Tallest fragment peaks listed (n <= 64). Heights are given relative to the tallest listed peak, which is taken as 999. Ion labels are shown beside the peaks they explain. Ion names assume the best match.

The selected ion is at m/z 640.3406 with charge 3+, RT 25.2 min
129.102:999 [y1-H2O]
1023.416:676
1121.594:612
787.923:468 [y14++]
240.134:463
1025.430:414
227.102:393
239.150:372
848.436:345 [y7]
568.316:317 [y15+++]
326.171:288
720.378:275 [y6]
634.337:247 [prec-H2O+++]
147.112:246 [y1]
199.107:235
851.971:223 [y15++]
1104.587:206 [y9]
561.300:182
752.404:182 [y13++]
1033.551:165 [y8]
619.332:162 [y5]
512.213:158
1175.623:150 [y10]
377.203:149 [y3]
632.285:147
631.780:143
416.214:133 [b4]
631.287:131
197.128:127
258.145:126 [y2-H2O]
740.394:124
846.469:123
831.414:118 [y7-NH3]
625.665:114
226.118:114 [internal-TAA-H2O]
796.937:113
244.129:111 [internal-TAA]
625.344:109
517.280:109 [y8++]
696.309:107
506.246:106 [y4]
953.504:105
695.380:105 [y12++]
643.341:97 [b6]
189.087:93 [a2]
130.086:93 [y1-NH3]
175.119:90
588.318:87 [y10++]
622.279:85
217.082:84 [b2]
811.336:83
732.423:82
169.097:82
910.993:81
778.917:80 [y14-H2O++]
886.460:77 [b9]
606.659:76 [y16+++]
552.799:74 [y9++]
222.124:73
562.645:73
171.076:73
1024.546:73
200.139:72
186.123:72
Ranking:
1. TDKANLTAAK[Carbamidomethyl]QTLETEK, very likely
PTMs: carbamidomethylation on K10 | Formula: C80H139N23O31 | Calculated mass: 1918.0007 Da | Share of listed intensity explained: 49% | Bonds covered: 15 of 16 | Neutral mass: 1918.000 Da | Order not shown by the fragments: T15-E16

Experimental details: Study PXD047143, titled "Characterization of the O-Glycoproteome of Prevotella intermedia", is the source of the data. organism=Prevotella intermedia ATCC 25611 = DSM 20706. Digestion enzyme: trypsin. The instrument in this experiment was Orbitrap Fusion Lumos.